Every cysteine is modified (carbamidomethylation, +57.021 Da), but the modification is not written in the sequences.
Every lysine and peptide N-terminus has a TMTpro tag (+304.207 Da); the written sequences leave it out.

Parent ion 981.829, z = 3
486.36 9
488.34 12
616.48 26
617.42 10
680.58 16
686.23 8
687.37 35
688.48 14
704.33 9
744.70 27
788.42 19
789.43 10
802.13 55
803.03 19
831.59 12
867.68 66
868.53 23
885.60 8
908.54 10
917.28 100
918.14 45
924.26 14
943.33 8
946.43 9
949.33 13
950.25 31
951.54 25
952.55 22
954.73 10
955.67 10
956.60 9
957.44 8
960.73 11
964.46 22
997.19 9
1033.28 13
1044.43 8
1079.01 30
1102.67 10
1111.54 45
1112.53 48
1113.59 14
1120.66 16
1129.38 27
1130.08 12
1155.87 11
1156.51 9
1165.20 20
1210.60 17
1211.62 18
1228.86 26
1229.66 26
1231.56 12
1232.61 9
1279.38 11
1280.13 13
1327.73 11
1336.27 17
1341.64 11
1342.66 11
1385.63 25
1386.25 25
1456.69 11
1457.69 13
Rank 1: VHTVM(+15.99)TLEQQDMVCYTAQTLVR
Chance of being right: 99%
Modifications: oxidation on M5
Chemical formula: C119[13C]7H208N32[15N]2O40S3
Theoretical neutral mass: 2942.4625 Da
Bond coverage: 13 of 21
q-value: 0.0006
Protein: Interleukin enhancer-binding factor 2 (ILF2, Q12905)
Observed mass: 2942.465 Da
Peak labels: 488.34 -> y4 | 687.37 -> y6 | 788.42 -> y7 | 951.54 -> y8 | 1111.54 -> y9 | 1210.60 -> y10 | 1341.64 -> y11 | 1456.69 -> y12 | 1102.67 -> b7 | 1231.56 -> b8 | 680.58 -> b9 2+ | 802.13 -> b11 2+ | 867.68 -> b12 2+ | 917.28 -> b13 2+ | 997.19 -> b14 2+ | 1228.86 -> b18 2+ | 1279.38 -> b19 2+ | 1385.63 -> b21 2+ | 616.48 -> b8 2+ or y5 | 688.48 -> y6 isotope | 789.43 -> y7 isotope | 1232.61 -> b8 isotope

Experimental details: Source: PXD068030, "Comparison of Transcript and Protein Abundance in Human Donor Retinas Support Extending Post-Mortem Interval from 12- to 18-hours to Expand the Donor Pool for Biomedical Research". Species sampled: Homo sapiens. Experimental condition: material: retina (macular punch inferior to fovea); mixed in multiplex: post-mortem interval 12 h and 18 h, 7 donors; fraction: high pH fraction 26% acetonitrile. The digesting enzyme was trypsin. Instrument and fragmentation method: Orbitrap Eclipse, CID. Fragment masses are of low resolution, good to about 0.5 m/z.